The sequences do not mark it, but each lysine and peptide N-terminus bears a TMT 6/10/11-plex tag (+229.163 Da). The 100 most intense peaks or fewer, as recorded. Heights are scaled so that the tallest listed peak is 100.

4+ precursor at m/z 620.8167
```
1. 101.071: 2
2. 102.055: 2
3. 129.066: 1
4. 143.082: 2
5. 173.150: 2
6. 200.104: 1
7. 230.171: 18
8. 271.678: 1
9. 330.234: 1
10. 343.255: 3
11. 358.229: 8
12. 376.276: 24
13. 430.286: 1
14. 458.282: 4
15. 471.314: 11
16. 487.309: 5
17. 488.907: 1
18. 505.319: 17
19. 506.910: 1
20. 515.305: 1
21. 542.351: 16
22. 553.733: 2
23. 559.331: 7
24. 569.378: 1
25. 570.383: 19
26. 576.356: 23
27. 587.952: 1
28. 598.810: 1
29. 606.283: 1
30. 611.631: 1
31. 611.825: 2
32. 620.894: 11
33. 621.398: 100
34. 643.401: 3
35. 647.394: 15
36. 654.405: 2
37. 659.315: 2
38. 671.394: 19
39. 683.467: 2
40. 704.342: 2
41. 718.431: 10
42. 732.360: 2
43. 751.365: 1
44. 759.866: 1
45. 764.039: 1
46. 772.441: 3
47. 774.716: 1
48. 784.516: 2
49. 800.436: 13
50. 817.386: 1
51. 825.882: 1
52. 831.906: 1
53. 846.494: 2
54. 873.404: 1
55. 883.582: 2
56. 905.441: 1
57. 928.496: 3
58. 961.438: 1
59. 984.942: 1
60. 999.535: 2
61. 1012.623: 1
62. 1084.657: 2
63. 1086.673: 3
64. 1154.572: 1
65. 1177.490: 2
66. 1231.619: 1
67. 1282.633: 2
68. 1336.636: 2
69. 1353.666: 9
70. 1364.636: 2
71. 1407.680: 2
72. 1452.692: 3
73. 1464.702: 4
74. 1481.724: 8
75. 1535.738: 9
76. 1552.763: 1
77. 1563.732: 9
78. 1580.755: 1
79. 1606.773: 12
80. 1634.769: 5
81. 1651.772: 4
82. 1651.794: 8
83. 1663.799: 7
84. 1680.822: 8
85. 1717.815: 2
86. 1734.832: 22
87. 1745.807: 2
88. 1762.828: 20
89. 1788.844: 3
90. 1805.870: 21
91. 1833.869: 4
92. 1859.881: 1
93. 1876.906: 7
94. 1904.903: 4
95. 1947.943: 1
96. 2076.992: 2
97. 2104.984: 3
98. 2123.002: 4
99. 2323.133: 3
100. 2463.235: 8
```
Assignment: no peptide assigned

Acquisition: Sample species: Canis lupus familiaris. The sample: strain: MDCK-II. Digested with trypsin. Instrument for these spectra: Orbitrap Fusion Lumos.